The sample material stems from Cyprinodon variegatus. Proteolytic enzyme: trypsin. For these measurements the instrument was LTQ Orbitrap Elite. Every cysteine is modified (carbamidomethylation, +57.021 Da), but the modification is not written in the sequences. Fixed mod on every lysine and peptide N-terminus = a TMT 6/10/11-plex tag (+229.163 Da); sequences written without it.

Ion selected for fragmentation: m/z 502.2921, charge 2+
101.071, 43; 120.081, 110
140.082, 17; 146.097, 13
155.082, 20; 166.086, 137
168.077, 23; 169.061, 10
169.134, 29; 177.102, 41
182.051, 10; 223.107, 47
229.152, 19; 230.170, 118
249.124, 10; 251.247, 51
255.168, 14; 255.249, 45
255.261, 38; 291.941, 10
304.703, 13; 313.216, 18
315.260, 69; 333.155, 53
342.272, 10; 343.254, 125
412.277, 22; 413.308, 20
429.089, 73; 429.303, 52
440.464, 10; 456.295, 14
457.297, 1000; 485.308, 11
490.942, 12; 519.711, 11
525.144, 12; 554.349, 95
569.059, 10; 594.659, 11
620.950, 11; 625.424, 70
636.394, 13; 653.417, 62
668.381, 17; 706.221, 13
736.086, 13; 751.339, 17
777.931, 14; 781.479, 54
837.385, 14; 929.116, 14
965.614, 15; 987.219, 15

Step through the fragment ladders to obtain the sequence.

The precursor ion at m/z 502.2921 carries charge 2+, so its neutral mass is 1002.570 Da.

Take a proton (1.007) as the start and read the b series from the N-terminus:
b1 343.254: +342.247 = L/I with the terminal +229.16
b2 457.297: +114.043 = N
b3 554.349: +97.052 = P
b4 653.417: +99.068 = V
b5 781.479: +128.062 = Q
Taking water and the last b ion from MH+ leaves 204.09 = maybe F + G; order not shown

Together the steps give LNPVQ(204.09 Da), with each open stretch written as its mass. L = Leu or Ile.

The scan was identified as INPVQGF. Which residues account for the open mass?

204.09 = GF (calculated 204.090)
Total: 1002.570 Da calculated, 1002.570 Da from the precursor.

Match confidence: 99%
Explained peaks: 101.071 -> Q immonium, 120.081 -> F immonium, 166.086 -> y(1), 223.107 -> y(2), 230.170 -> intact tag, 315.260 -> a(1), 333.155 -> y(3)-H2O, 343.254 -> b(1), 429.303 -> a(2), 457.297 -> b(2), 554.349 -> b(3), 625.424 -> a(4), 636.394 -> b(4)-NH3, 653.417 -> b(4), 781.479 -> b(5)